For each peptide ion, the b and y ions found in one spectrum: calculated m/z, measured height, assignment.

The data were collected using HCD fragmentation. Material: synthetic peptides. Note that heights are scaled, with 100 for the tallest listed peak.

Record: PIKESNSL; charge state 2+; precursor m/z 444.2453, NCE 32
790.430:52 y7;756.389:27 b7;677.346:100 y6;669.357:25 b6;555.314:33 b5;549.251:5 y5;468.282:26 b4;420.209:4 y4;378.698:21 b7^2+;339.239:16 b3
335.182:4 b6^2+;333.177:7 y3;278.160:4 b5^2+;219.134:92 y2;211.144:38 b2;132.102:89 y1

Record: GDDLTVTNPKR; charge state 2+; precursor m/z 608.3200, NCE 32
1043.584:4 y9;928.557:9 y8;815.473:100 y7;714.426:69 y6;615.357:75 y5;579.809:3 y10^2+;522.296:7 y9^2+;502.214:10 b5;464.782:7 y8^2+;408.240:13 y7^2+
401.167:6 b4;400.267:15 y3;357.716:3 y6^2+;288.083:54 b3;175.119:13 y1;173.056:9 b2

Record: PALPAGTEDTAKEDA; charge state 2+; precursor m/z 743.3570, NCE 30
1388.654:3 y14;1317.617:5 y13;1204.533:69 y12;1152.589:2 b12;1107.480:9 y11;1036.443:10 y10;979.421:3 y9;878.374:3 y8;749.331:4 y7;698.833:5 b14^2+
659.312:14 y13^2+;634.304:7 y6;602.770:37 y12^2+;533.257:3 y5;462.219:8 y4;379.234:3 b4;334.124:2 y3;282.181:50 b3;205.082:2 y2;169.097:100 b2

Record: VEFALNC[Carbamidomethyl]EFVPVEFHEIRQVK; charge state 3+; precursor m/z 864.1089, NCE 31
1480.827:7 y12;1381.759:85 y11;1284.706:3 y10;1185.637:10 y9;1181.604:16 y19^2+;1109.043:16 b18^2+;1108.070:18 y18^2+;1072.552:35 y17^2+;1056.595:18 y8;1016.009:63 y16^2+
958.988:36 y15^2+;909.526:13 y7;878.973:26 y14^2+;834.381:3 b7;814.451:21 y13^2+;772.468:12 y6;740.917:25 y12^2+;691.383:100 y11^2+;643.425:13 y5;593.322:7 y9^2+
560.308:7 b5;530.341:9 y4;455.267:2 y7^2+;447.224:25 b4;376.187:53 b3;229.118:99 b2;147.113:4 y1

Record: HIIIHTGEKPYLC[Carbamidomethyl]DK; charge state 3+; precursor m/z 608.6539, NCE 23
1109.530:2 y9;901.489:2 b8;843.948:31 y14^2+;839.424:8 b14^2+;795.371:27 y6;787.406:100 y13^2+;781.911:4 b13^2+;730.864:15 y12^2+;701.896:2 b12^2+;674.322:8 y11^2+
614.377:6 b5;605.792:19 y10^2+;555.268:4 y9^2+;477.318:4 b4;462.236:4 y7^2+;451.248:6 b8^2+;422.170:4 y3;398.189:2 y6^2+;364.234:6 b3;358.216:6 b6^2+
307.692:4 b5^2+;262.140:2 y2;251.150:35 b2;147.113:8 y1